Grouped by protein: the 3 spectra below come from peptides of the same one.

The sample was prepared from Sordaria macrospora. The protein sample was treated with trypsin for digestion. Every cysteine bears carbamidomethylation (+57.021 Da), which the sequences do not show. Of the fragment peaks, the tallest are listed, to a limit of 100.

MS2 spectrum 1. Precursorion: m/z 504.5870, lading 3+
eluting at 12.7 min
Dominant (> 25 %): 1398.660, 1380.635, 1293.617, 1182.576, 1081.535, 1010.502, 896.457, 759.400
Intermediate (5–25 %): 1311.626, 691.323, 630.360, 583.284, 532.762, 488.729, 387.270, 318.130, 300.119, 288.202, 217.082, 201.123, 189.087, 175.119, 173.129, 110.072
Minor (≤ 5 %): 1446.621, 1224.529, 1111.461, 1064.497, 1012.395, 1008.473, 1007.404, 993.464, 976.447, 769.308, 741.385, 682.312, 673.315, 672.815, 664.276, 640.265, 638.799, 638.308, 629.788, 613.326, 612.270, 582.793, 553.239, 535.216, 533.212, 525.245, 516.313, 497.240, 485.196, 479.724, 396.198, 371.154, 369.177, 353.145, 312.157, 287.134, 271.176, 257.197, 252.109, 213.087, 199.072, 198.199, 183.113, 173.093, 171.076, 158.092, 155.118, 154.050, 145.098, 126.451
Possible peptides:
#1 ISETANHENEVLR (confidence 99%)
Annotated peaks:
110.072: imm. H
145.098: int. TA-CO
158.092: y1-NH3+
173.093: int. TA
173.129: a2+
175.119: y1+
183.113: b2-H2O+
189.087: int. SE-CO
199.072: int. SE-H2O
201.123: b2+
217.082: int. SE
252.109: int. NH
271.176: y2-NH3+
287.134: int. TAN
288.202: y2+
300.119: int. SET-H2O
312.157: b3-H2O+
318.130: int. SET
387.270: y3+
497.240: y8-NH3++
516.313: y4+
532.762: y9-NH3++
582.793: y10-H2O++
583.284: y10-NH3++
613.326: y5-NH3+
630.360: y5+
691.323: y12-NH3++
741.385: y6-H2O+
759.400: y6+
896.457: y7+
993.464: y8-NH3+
1010.502: y8+
1081.535: y9+
1182.576: y10+
1293.617: y11-H2O+
1311.626: y11+
1380.635: y12-H2O+
1398.660: y12+

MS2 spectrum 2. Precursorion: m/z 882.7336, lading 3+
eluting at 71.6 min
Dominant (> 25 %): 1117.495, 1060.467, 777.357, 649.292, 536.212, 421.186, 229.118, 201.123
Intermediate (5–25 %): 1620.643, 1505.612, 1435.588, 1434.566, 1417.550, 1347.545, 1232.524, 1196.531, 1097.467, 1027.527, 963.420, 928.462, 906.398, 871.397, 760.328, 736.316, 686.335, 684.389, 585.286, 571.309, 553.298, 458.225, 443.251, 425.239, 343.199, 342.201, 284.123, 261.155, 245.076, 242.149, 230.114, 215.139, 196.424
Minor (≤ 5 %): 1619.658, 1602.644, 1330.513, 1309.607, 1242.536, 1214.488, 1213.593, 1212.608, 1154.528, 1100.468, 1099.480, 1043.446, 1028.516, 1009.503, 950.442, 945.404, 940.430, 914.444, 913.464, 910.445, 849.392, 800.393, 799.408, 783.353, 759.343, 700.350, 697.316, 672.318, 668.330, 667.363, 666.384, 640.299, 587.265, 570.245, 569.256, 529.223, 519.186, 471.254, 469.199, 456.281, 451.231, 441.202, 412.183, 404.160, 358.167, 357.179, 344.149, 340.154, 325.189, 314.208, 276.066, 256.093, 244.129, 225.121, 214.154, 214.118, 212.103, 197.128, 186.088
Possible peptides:
#1 DLITQIDEVNASDDGPGEQLDCNK (confidence 99%)
Annotated peaks:
186.088: int. NA
197.128: int. IT-H2O
201.123: a2+
212.103: int. GPG
214.118: int. VN
214.154: int. QI-CO
215.139: int. IT
229.118: b2+
242.149: int. QI
244.129: y2-NH3+
245.076: int. DE
261.155: y2+
276.066: int. DC
284.123: int. PGE
314.208: a3+
342.201: b3+
357.179: int. QID
404.160: y3-NH3+
412.183: int. PGEQ
421.186: y3+
425.239: b4-H2O+
443.251: b4+
458.225: int. TQID
519.186: y4-NH3+
536.212: y4+
553.298: b5-H2O+
571.309: b5+
649.292: y5+
666.384: b6-H2O+
667.363: b6-NH3+
684.389: b6+
759.343: y6-H2O+
760.328: y6-NH3+
777.357: y6+
906.398: y7+
910.445: b8-H2O+
928.462: b8+
945.404: y8-H2O+
963.420: y8+
1027.527: b9+
1043.446: y9-NH3+
1060.467: y9+
1099.480: y10-H2O+
1100.468: y10-NH3+
1117.495: y10+
1212.608: b11+
1232.524: y11+
1330.513: y12-NH3+
1347.545: y12+
1417.550: y13-NH3+
1434.566: y13+
1505.612: y14+
1602.644: y15-NH3+
1619.658: y15+
Probable co-eluting peptide: QTIILVDWDGNATYR [z=2] - b2+ 230.114, b3+ 343.199, b4+ 456.281, y9+ 1097.467, y10+ 1196.531, y11+ 1309.607

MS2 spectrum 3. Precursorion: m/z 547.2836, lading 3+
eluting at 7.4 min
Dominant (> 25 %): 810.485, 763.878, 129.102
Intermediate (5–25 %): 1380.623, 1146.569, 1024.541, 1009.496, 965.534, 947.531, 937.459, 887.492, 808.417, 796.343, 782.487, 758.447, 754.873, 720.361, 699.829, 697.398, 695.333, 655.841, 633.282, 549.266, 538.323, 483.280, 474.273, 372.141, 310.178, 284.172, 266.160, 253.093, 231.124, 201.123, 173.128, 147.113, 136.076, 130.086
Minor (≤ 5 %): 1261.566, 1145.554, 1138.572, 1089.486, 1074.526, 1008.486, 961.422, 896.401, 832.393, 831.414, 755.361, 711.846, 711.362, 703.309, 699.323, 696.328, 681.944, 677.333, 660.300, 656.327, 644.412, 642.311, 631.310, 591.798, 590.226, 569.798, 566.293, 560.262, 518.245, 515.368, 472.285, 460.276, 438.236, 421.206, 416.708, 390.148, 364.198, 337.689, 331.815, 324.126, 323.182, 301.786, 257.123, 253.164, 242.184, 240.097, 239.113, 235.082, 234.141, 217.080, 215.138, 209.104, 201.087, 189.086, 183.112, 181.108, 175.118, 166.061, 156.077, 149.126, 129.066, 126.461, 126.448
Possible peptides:
#1 ISETANHENEVLRK (confidence 99%)
Annotated peaks:
129.102: y1-H2O+
130.086: y1-NH3+
147.113: y1+
173.128: a2+
183.112: b2-H2O+
201.123: b2+
515.368: y4+
569.798: y9++
644.412: y5+
655.841: y11++
711.362: y12-H2O++
711.846: y12-NH3++
720.361: y12++
754.873: y13-H2O++
755.361: y13-NH3++
758.447: y6+
763.878: y13++
887.492: y7+
1024.541: y8+
Probable co-eluting peptide: IKHDHAELEQQYK [z=3] - b2+ 242.184, y2+ 310.178, y3+ 438.236, y4+ 566.293, y5+ 695.333, y6+ 808.417, y7+ 937.459, y9+ 1145.554

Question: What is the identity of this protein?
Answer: BZIP domain-containing protein (SMACR_06328, A0A8S9A3H6).

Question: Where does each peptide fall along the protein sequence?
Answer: ISETANHENEVLR (184-196), ISETANHENEVLRK (184-197), DLITQIDEVNASDDGPGEQLDCNK (479-502).

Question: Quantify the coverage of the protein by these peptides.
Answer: 7% coverage, from 38 of 577 residues.